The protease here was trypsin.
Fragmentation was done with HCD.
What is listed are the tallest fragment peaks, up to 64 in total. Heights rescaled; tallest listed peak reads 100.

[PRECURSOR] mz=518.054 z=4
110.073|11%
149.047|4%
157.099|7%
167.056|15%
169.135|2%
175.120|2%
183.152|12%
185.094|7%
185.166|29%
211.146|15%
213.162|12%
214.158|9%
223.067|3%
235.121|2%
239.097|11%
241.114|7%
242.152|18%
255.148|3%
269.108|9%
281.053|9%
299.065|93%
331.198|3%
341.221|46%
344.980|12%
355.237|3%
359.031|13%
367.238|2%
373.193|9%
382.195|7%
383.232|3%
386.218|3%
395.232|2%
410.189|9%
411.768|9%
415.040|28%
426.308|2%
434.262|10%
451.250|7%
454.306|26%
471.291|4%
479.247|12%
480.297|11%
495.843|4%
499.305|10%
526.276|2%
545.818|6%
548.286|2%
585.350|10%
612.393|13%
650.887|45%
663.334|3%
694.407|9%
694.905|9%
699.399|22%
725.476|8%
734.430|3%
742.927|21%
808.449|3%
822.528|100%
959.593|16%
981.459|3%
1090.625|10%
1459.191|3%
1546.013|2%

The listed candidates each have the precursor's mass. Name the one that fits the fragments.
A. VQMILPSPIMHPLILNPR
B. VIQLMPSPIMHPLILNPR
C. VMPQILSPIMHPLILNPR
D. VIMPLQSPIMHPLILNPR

VIQLMPSPIMHPLILNPR, listed as B. Count the b and y ions that match: 16 for A, 20 for B, 14 for C and 15 for D.

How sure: almost certain, 99%
Ions assigned: 110.073 is imm. H; 157.099 is int. PS-CO; 175.120 is y1; 183.152 is int. PI-CO; 185.094 is int. PS; 185.166 is a2; 211.146 is int. PI; 213.162 is b2; 214.158 is int. IQ-CO; 235.121 is int. HP; 241.114 is int. MH-CO; 242.152 is int. IQ; 255.148 is y2-NH3; 269.108 is int. MH; 341.221 is b3; 355.237 is int. IQL; 373.193 is int. QLM; 382.195 is int. IMH; 386.218 is y3; 395.232 is int. PSPI; 411.768 is y7 2+; 426.308 is a4; 434.262 is y11 3+; 454.306 is b4; 479.247 is int. PIMH; 480.297 is y8 2+; 499.305 is y4; 526.276 is int. PSPIM; 545.818 is y9 2+; 585.350 is b5; 612.393 is y5; 650.887 is y11 2+; 663.334 is int. PSPIMH; 694.407 is y12 2+; 694.905 is y12 2+ isotope; 725.476 is y6; 742.927 is y13 2+; 808.449 is y14 2+; 822.528 is y7; 959.593 is y8; 1090.625 is y9